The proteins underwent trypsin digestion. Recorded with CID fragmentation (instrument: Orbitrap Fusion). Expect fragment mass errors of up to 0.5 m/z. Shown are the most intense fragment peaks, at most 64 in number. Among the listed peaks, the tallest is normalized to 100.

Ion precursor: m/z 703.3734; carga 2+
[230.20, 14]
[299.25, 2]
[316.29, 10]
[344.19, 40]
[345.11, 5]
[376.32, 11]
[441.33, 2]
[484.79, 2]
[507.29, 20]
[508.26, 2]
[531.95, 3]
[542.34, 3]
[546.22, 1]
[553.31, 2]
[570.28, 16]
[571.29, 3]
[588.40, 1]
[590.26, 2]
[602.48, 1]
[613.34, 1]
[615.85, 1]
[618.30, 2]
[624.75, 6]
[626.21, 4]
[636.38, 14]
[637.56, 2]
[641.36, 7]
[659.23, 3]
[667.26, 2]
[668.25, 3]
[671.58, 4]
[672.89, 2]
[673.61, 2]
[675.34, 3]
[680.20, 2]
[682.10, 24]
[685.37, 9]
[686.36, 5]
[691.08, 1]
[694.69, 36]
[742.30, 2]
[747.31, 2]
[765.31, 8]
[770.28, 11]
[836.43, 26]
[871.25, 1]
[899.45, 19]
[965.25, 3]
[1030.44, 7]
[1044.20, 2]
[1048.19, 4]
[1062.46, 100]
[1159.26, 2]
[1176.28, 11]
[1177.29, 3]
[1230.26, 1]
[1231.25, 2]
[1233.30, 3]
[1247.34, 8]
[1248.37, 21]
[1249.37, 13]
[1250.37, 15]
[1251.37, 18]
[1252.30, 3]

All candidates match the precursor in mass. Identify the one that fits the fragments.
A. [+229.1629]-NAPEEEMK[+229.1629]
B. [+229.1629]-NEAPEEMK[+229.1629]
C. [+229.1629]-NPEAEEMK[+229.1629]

Answer: C, [+229.1629]-NPEAEEMK[+229.1629]. Matched b and y fragment ions: 11 for A, 11 for B and 15 for C.

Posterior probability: 99%
Ion assignments:
- 316.29: a1
- 344.19: b1
- 376.32: y1
- 507.29: y2
- 508.26: y2 13C
- 531.95: y7++
- 542.34: a3
- 553.31: b3-NH3
- 570.28: b3
- 571.29: b3 13C
- 636.38: y3
- 637.56: y3 13C
- 641.36: b4
- 694.69: parent-H2O++
- 765.31: y4
- 770.28: b5
- 836.43: y5
- 899.45: b6
- 1030.44: b7
- 1062.46: y7